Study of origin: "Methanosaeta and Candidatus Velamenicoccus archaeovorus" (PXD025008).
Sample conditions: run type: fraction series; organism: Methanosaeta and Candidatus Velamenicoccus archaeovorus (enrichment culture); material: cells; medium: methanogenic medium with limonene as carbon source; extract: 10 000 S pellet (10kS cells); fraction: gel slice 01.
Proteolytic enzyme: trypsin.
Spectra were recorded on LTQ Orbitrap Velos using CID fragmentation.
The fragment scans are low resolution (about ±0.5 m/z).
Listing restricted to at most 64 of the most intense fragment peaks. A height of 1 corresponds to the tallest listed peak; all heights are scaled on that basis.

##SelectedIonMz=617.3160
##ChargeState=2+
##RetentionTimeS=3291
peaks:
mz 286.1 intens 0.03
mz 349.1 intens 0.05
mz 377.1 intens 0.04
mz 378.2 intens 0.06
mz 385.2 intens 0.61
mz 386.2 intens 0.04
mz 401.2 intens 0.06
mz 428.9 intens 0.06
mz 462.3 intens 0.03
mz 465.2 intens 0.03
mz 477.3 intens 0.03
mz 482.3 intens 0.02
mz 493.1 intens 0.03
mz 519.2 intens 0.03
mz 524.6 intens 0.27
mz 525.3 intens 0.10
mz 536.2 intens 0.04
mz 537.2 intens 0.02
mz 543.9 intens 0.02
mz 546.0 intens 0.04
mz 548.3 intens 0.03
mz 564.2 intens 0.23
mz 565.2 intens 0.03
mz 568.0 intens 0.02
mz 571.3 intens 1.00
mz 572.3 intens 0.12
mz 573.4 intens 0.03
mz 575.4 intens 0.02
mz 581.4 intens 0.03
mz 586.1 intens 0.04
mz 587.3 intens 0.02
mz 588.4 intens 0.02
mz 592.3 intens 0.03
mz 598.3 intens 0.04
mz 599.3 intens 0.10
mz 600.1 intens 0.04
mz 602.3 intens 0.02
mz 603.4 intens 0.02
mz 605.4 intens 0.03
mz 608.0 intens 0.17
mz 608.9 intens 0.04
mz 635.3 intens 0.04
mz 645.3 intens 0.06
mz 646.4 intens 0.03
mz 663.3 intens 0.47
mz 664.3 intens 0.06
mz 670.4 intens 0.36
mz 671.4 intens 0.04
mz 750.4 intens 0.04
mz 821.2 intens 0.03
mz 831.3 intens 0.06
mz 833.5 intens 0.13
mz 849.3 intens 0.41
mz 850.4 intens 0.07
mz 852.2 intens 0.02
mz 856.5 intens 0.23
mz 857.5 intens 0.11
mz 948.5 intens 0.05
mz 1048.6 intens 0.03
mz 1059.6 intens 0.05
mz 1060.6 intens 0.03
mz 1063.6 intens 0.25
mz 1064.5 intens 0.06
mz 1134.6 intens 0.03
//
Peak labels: 286.1 [b3]; 385.2 [y3]; 386.2 [y3 M+1]; 401.2 [b4]; 536.2 [a5]; 564.2 [b5]; 565.2 [b5 M+1]; 571.3 [y4]; 572.3 [y4 M+1]; 608.0 [precursor-H2O 2+]; 635.3 [a6]; 645.3 [b6-H2O]; 646.4 [b6-H2O M+1]; 663.3 [b6]; 664.3 [b6 M+1]; 670.4 [y5]; 671.4 [y5 M+1]; 831.3 [b7-H2O]; 833.5 [y6]; 849.3 [b7]; 850.4 [b7 M+1]; 948.5 [y7]; 1059.6 [b9]; 1060.6 [b9 M+1]; 1063.6 [y8]; 1064.5 [y8 M+1]; 1134.6 [y9]
Top hit: VADDYVWPIR
Posterior probability: 99%
PTMs: none | Chemical formula: C58H84N14O16 | Theoretical neutral mass: 1232.6190 Da | Mass error: -1.2 ppm | Matched intensity: 71% | Measured neutral mass: 1232.617 Da | Order taken from the database: P8-I9